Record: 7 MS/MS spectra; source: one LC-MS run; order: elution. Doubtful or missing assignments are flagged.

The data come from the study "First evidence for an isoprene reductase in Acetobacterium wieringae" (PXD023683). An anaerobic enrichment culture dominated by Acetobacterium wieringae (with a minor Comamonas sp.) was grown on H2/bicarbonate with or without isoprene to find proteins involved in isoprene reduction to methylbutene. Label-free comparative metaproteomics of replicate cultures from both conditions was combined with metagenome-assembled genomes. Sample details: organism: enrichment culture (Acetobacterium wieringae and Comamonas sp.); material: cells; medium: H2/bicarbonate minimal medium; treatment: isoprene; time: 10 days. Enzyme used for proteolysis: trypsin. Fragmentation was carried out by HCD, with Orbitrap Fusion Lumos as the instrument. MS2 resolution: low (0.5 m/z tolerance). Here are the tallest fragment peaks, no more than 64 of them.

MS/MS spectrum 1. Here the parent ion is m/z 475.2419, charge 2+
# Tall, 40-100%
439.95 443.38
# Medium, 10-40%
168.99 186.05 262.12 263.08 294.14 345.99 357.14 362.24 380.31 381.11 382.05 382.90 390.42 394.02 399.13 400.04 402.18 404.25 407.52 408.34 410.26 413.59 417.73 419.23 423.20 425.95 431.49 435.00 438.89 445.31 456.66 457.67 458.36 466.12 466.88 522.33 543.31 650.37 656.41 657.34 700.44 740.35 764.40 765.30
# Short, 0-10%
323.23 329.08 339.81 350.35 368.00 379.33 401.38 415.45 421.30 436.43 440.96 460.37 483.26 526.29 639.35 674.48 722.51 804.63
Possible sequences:
#1 ANNKDLM[Oxidation]K [0.95]
Assigned peaks: 186.05 [b2] | 294.14 [y2] | 382.90 [y6²⁺] | 410.26 [b4-H2O] | 439.95 [y7²⁺] | 522.33 [y4] | 526.29 [b5-NH3] | 543.31 [b5] | 639.35 [b6-NH3] | 650.37 [y5] | 656.41 [b6] | 764.40 [y6] | 765.30 [y6 iso1]

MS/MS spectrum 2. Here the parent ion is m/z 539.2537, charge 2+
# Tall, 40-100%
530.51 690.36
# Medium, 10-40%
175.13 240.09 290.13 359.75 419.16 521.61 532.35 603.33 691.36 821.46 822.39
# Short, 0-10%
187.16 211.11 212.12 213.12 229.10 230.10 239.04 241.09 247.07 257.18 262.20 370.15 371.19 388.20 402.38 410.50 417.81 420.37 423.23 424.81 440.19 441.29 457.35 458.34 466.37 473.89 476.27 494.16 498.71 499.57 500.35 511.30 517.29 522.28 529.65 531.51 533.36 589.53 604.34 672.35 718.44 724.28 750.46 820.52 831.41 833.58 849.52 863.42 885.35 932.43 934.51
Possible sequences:
#1 QQMSALEDR [0.99]
Assigned peaks: 175.13 [y1] | 229.10 [a2] | 239.04 [b2-H2O] | 240.09 [b2-NH3] | 257.18 [b2] | 290.13 [y2] | 370.15 [b3-H2O] | 371.19 [b3-NH3] | 388.20 [b3] | 419.16 [y3] | 530.51 [parent-H2O²⁺] | 532.35 [y4] | 533.36 [y4 iso1] | 603.33 [y5] | 604.34 [y5 iso1] | 672.35 [y6-H2O] | 690.36 [y6] | 691.36 [y6 iso1] | 821.46 [y7] | 822.39 [y7 iso1] | 885.35 [b8-H2O] | 932.43 [y8-NH3]

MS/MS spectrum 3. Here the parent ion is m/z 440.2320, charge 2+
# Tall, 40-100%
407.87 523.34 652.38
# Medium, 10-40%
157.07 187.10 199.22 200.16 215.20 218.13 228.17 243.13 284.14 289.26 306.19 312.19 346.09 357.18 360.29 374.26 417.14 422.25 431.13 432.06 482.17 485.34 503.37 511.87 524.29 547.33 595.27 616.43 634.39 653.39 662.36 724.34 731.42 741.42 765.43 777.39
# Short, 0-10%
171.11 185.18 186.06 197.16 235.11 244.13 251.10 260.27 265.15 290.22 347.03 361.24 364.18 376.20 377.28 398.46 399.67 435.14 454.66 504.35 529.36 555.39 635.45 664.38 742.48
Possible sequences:
#1 GGLEYAAAK [0.95]
Assigned peaks: 218.13 [y2] | 228.17 [b3] | 289.26 [y3] | 357.18 [b4] | 360.29 [y4] | 361.24 [y4 iso1] | 523.34 [y5] | 524.29 [y5 iso1] | 634.39 [a7 or y6-H2O] | 652.38 [y6] | 653.39 [y6 iso1] | 662.36 [b7] | 765.43 [y7]

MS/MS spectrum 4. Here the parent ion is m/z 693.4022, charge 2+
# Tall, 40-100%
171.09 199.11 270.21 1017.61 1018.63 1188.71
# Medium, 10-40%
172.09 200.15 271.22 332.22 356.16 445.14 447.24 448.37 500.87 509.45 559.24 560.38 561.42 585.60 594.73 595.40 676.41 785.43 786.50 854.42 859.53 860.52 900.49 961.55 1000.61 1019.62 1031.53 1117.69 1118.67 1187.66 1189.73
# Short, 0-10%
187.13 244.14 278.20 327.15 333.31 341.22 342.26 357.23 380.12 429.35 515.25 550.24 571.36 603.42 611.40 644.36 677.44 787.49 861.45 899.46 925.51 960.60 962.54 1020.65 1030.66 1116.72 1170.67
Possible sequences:
#1 VVAVGTGEIIDGKK [0.98]
Assigned peaks: 171.09 [a2] | 199.11 [b2] | 270.21 [b3] | 332.22 [y3] | 341.22 [a4] | 429.35 [y4-H2O] | 447.24 [y4] | 509.45 [y10²⁺] | 560.38 [y5] | 611.40 [b13-H2O²⁺] | 785.43 [y7-NH3] | 859.53 [y8] | 960.60 [y9] | 1017.61 [y10] | 1116.72 [y11] | 1170.67 [y12-NH3] | 1187.66 [y12]

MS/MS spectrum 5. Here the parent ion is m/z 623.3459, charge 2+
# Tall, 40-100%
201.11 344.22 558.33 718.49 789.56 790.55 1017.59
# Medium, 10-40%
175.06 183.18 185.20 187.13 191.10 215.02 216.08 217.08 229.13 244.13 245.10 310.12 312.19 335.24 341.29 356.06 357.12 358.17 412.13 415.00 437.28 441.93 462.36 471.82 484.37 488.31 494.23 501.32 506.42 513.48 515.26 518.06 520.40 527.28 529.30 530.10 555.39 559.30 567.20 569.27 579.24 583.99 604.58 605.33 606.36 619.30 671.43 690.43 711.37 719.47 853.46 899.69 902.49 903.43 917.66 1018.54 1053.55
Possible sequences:
#1 VEDIAYAPLVR [0.95]
Assigned peaks: 175.06 [y1] | 201.11 [a2] | 229.13 [b2] | 344.22 [b3] | 484.37 [y4] | 555.39 [y5] | 718.49 [y6] | 719.47 [y6 iso1] | 789.56 [y7] | 790.55 [y7 iso1] | 902.49 [y8] | 1017.59 [y9] | 1018.54 [y9 iso1] | 1053.55 [b10-H2O]

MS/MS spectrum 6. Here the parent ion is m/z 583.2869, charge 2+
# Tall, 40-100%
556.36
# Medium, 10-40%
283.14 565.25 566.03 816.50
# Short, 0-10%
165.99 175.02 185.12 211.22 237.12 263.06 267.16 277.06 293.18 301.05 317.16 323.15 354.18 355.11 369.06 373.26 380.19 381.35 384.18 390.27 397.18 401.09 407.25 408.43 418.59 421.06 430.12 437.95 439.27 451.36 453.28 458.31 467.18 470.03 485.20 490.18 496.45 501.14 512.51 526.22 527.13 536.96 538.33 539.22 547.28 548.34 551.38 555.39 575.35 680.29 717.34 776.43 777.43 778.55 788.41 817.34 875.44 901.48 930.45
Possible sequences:
#1 EM[Oxidation]LQPYAAAR [0.50]
#2 WADIDFDKR [0.20]
The evidence is split between these peptides.
Assigned peaks for the leading candidate: 175.02 [y1] | 277.06 [b2] | 317.16 [y3] | 390.27 [b3] | 490.18 [a4] | 501.14 [b4-NH3] | 551.38 [y5] | 776.43 [y7]

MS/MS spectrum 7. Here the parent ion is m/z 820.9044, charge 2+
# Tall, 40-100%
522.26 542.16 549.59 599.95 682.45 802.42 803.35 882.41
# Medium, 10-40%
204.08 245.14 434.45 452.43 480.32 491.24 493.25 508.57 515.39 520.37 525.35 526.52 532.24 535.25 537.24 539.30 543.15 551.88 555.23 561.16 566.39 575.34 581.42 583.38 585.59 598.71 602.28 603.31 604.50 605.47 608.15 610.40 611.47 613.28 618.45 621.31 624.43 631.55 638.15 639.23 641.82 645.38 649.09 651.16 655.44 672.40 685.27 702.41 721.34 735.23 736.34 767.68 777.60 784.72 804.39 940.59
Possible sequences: not identified